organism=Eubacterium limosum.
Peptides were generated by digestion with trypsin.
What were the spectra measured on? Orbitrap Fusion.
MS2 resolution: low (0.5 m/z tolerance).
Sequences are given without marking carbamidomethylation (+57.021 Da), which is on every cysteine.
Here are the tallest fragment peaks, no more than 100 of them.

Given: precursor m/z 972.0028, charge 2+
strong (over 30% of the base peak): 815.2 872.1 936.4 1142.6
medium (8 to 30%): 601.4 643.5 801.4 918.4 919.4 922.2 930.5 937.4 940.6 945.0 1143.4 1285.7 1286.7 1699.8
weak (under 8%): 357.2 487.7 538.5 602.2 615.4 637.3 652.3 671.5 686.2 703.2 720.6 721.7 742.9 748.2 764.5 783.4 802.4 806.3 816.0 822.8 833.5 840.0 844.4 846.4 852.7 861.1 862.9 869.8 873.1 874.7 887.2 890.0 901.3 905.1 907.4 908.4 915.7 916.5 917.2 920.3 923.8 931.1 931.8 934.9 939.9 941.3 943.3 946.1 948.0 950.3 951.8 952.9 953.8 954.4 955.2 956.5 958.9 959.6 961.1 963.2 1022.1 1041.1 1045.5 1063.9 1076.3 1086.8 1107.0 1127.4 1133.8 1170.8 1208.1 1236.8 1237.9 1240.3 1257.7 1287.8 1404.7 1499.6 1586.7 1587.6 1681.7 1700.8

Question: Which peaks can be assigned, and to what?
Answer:
y7: 671.5
y11: 1045.5
y12 +P: 1142.6
y13 +D: 1257.7
y14 +M(ox): 1404.7
y17++ +PQL: 872.1
b7: 801.4
b16: 1586.7
b17 +L: 1699.8
b7-H2O: 783.4
b7 13C: 802.4
y12 13C: 1143.4
b16 13C: 1587.6
b17 13C: 1700.8

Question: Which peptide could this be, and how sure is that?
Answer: ISPQLM(ox)DPGPGYGGSILPK (99%)